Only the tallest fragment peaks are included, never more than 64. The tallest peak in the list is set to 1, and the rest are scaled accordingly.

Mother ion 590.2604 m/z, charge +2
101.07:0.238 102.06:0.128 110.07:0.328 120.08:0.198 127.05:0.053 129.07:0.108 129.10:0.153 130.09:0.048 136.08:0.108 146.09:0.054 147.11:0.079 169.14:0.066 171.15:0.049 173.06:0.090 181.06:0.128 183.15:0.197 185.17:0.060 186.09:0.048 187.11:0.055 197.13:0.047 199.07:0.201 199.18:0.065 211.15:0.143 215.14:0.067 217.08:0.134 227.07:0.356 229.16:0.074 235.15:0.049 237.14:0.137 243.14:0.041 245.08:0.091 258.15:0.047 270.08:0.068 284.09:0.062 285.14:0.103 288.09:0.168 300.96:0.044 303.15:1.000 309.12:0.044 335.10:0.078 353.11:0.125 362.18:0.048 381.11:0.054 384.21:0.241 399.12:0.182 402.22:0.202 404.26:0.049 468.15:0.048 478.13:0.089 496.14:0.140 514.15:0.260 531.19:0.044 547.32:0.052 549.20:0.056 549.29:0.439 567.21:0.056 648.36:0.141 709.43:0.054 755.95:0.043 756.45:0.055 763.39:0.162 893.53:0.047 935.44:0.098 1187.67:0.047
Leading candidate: EDGDDVFVHF
Probability: 99%
Theoretical neutral mass: 1178.4880 Da | Matched intensity: 58% | Bonds covered: 6 of 9 | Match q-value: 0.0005 | Neutral mass: 1178.506 Da | Stretches of unproven order: E1-D2, G3-D4, H9-F10
Peak annotations: 303.15 [y(2)]; 402.22 [y(3)]; 549.29 [y(4)]; 648.36 [y(5)]; 763.39 [y(6)]; 935.44 [y(8)]; 245.08 [b(2)]; 285.14 [y(2)-18]; 384.21 [y(3)-18]; 227.07 [b(2)-18]; 284.09 [b(3)-18]; 399.12 [b(4)-18]; 514.15 [b(5)-18]; 102.06 [a(1)]; 217.08 [a(2)]; 173.06 [internal-DG]; 237.14 [internal-VH]; 288.09 [internal-DGD]; 362.18 [internal-DVF]; 110.07 [H immonium]; 120.08 [F immonium]

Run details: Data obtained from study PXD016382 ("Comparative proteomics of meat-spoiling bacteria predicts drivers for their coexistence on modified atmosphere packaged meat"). Sample conditions: material: bacterial cells; medium: meat simulation medium; time: exponential growth phase. The protease here was trypsin. The instrument was Q Exactive HF-X, and the fragmentation method was HCD.